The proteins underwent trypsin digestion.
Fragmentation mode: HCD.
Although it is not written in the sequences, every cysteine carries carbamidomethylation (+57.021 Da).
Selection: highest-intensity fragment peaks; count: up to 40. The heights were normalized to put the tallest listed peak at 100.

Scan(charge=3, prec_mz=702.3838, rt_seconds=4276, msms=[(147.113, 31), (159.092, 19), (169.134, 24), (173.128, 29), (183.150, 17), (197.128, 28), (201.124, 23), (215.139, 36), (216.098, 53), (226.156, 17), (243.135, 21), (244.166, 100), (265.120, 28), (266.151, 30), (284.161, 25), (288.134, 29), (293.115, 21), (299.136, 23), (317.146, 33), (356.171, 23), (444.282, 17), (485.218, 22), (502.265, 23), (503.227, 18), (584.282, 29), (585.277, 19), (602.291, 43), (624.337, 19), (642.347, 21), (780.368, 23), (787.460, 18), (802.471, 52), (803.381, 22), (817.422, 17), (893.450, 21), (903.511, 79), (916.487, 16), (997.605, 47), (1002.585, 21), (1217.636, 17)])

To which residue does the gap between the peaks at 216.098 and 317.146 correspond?
The gap amounts to 101.048; the matching residue is threonine (T) at residue mass 101.048.

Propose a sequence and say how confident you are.
TNTWVPVSAFVTGTSITVPK
How sure: confident, 99%
Lower-ranked matches: none in contention

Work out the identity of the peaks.
147.113 (y1) | 159.092 (imm W) | 169.134 (int VP-CO) | 173.128 (int VT-CO) | 197.128 (int VP) | 201.124 (int VT) | 215.139 (int IT) | 216.098 (b2) | 226.156 (y2-H2O) | 244.166 (y2) | 266.151 (int PVS-H2O) | 284.161 (int PVS) | 288.134 (int TW) | 299.136 (b3-H2O) | 317.146 (b3) | 444.282 (y4) | 485.218 (b4-H2O) | 502.265 (int PVSAF) | 503.227 (b4) | 584.282 (b5-H2O) | 602.291 (b5) | 802.471 (y8) | 903.511 (y9) | 1002.585 (y10)

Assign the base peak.
The m/z 244.166 peak is y2, meaning the last 2 residues (PK), charge 1+.

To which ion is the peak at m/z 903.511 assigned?
m/z 903.511: y9, the last 9 residues (TGTSITVPK), charge 1+.

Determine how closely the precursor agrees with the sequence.
The computed m/z is 702.3808; the error is therefore +4.3 ppm.

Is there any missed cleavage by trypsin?
No missed cleavages.